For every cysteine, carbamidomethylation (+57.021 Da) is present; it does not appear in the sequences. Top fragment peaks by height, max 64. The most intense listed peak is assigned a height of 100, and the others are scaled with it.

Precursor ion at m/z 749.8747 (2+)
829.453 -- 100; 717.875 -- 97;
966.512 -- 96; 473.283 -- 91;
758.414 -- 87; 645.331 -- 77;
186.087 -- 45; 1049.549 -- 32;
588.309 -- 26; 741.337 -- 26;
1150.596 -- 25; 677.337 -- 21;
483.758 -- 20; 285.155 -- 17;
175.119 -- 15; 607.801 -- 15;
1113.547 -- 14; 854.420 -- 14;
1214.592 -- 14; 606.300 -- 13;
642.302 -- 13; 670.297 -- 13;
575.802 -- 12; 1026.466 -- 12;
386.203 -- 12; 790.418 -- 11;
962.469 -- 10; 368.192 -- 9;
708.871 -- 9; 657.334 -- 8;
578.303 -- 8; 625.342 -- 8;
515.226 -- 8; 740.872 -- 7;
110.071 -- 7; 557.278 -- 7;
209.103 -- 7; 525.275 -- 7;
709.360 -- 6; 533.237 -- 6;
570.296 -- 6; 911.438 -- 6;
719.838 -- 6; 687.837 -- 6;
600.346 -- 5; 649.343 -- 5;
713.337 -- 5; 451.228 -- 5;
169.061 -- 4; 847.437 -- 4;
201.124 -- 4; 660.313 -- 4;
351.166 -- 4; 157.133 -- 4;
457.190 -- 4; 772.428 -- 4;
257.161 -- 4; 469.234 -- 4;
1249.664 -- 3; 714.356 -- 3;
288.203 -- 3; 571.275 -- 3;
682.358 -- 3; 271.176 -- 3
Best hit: ANVTM[Oxidation]HALGN[Deamidated]GQLR
Assignment confidence: 99%
Modifications: oxidation on M5 and deamidation on N10
Molecular formula: C61H103N21O21S
Calculated monoisotopic mass: 1497.7358 Da
Error: -0.6 ppm
Explained intensity: 92%
Bonds covered: 12 of 13
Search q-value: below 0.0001
Explained peaks: {"y1": 175.119, "y2": 288.203, "y4": 473.283, "y5": 588.309, "y6": 645.331, "y7": 758.414, "y8": 829.453, "y9": 966.512, "y9++": 483.758, "y10": 1113.547, "y10++": 557.278, "y11": 1214.592, "y11++": 607.801, "y12++": 657.334, "y13++": 714.356, "b2": 186.087, "b3": 285.155, "b4": 386.203, "b5": 533.237, "b6": 670.297, "b7": 741.337, "b8": 854.420, "b9": 911.438, "b10": 1026.466, "y2-NH3": 271.176, "y10-CH4SO": 1049.549, "y10-CH4SO++": 525.275, "y11-CH4SO": 1150.596, "y11-CH4SO++": 575.802, "y12-CH4SO": 1249.664, "y13-CH4SO++": 682.358, "b2-NH3": 169.061, "b4-H2O": 368.192, "b5-H2O": 515.226, "b6-CH4SO": 606.300, "b7-CH4SO": 677.337, "b8-CH4SO": 790.418, "b9-CH4SO": 847.437, "b10-CH4SO": 962.469, "a3": 257.161, "a6": 642.302, "a7": 713.337, "prec-CH4SO++": 717.875, "prec-H2O++": 740.872, "internal VT": 201.124, "internal HA": 209.103, "internal TM[Oxidation]HA": 457.190, "Imm-H": 110.071}

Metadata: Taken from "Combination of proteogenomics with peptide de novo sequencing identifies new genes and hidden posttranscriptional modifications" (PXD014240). The sample was prepared from Sordaria macrospora. Sample conditions: strain: R19027 (wild type); genotype: wild type; genome: PRJNA391581; material: mycelium; time: 7 days; medium: BMM liquid medium; method: trypsin digestion, pH 8. Protein cleavage by trypsin.